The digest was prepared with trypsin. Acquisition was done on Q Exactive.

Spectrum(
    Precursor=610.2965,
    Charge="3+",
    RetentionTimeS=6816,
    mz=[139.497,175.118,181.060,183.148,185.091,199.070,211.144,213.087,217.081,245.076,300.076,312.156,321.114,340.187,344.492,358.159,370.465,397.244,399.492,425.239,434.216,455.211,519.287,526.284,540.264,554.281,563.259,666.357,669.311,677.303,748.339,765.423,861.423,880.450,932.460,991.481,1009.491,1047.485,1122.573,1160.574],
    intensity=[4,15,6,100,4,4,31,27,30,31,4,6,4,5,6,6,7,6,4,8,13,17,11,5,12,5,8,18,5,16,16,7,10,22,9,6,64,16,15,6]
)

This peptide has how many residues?
16 residues in total.

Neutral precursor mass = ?
From (m/z − 1.00728) × 3 we get 1827.868 Da.

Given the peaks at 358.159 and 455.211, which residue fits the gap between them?
The match is proline (P): gap 97.052, residue mass 97.053.

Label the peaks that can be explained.
y1: 175.12
a2: 217.08
b2: 245.08
internal PDV: 312.16
internal ELP: 340.19
b3: 358.16
internal LPDV: 425.24
y3: 434.22
b4: 455.21
internal PDVID: 540.26
y4: 563.26
b6: 669.31
y5: 677.30
y6: 748.34
y7: 861.42
y8: 932.46
y9: 1047.49
y10: 1160.57

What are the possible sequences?
DELPDVIDALANEMQR, probability 99%

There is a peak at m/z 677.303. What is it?
The m/z 677.303 peak is y5, meaning the last 5 residues (NEMQR), charge 1+.

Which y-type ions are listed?
y1, y3, y4, y5, y6, y7, y8, y9 and y10.

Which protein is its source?
Glycerol-3-phosphate acyltransferase (plsB, P58130, Escherichia coli), residues 660 to 675.